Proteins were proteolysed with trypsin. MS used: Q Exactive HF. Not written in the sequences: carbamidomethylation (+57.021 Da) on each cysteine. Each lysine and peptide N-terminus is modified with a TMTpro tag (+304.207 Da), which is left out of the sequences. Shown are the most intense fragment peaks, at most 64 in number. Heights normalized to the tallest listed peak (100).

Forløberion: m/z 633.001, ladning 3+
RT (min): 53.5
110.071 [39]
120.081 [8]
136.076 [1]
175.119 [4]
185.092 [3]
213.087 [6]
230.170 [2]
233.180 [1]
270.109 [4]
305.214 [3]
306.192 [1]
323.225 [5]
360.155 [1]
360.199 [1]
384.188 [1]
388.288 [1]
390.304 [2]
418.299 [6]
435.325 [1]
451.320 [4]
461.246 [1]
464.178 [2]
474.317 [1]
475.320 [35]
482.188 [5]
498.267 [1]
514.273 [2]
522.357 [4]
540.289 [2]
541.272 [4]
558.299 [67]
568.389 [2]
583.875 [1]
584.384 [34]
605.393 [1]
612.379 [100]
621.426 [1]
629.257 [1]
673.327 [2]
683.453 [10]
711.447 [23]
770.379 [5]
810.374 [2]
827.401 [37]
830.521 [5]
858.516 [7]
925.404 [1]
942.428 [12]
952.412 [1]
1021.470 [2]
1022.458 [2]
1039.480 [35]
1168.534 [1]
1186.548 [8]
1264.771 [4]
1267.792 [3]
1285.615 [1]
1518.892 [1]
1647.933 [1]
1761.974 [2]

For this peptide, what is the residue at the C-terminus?
Arginine (R)

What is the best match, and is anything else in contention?
#1 LGHVFPDGPDPTGQR: very high, 99%

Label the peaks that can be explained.
  612.379 b3
  558.299 y5
  110.071 Imm-H
  827.401 y8
  1039.480 y10
  475.320 b2
  584.384 a3
  711.447 b4
  942.428 y9
  683.453 a4
  1186.548 y11
  120.081 Imm-F
  858.516 b5
  418.299 b1
  213.087 PD internal
  482.188 PDGPD internal
  770.379 y7
  830.521 a5
  270.109 PDG internal
  541.272 y5-NH3
  175.119 y1
  305.214 tag ion
  185.092 PD-CO internal
  673.327 y6
  1021.470 y10-H2O
  1022.458 y10-NH3
  810.374 y8-NH3
  390.304 a1
  540.289 y5-H2O
  360.199 y3
  925.404 y9-NH3
  360.155 FPD internal
  1168.534 y11-H2O
  461.246 y4
  384.188 PTGQ internal
  1285.615 y12

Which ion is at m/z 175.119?
The signal at m/z 175.119 is annotated y1: the last residue (R), charge 1+.

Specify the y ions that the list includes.
y1, y3, y4, y5, y6, y7, y8, y9, y10, y11 and y12.